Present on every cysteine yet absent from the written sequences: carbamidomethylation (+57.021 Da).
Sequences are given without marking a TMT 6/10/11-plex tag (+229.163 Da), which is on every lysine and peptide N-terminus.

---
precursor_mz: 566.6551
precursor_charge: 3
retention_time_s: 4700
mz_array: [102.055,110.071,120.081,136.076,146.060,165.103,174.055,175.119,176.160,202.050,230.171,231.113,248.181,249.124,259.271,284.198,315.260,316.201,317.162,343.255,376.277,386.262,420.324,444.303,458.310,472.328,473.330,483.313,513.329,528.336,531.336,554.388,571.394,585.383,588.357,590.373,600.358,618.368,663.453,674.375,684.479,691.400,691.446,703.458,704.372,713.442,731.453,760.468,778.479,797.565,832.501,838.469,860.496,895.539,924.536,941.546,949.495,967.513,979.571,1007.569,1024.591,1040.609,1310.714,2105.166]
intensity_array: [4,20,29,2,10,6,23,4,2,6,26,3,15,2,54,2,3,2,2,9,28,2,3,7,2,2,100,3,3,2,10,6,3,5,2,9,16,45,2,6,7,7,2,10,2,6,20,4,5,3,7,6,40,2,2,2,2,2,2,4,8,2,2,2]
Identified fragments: 376.28 -> y1 +K, 473.33 -> y2 +P, 691.40 -> y3 +W[+31.9898], 838.47 -> y4 +F, 967.51 -> y5 +E, 343.26 -> b1 +L, 444.30 -> b2 +T, 531.34 -> b3 +S, 618.37 -> b4 +S, 731.45 -> b5 +I, 860.50 -> b6 +E, 1007.57 -> b7 +F, 674.38 -> y3-17, 949.50 -> y5-18, 513.33 -> b3-18, 600.36 -> b4-18, 713.44 -> b5-18, 315.26 -> a1, 590.37 -> a4, 703.46 -> a5, 832.50 -> a6, 979.57 -> a7, 102.06 -> E immonium, 120.08 -> F immonium, 230.17 -> intact tag
First choice: LTSSIEFW[+31.9898]PK
Probability correct: 0.90
Not ruled out: none
Mods: dioxidation on W8
Formula: C74[13C]8H126N14[15N]2O22
Calculated mass: 1696.9442 Da
Backbone bonds with an ion: 9 of 9
Species: Bacillus subtilis
Residues whose order the peaks leave open: none

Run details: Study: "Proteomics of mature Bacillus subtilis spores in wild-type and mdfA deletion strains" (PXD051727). This sample is of Bacillus subtilis PY79 origin. The sample: strain: PY79; material: mature spores; extract: high pH reversed-phase peptide fraction; fraction: 7. Protein cleavage by trypsin. Instrument used: Orbitrap Fusion.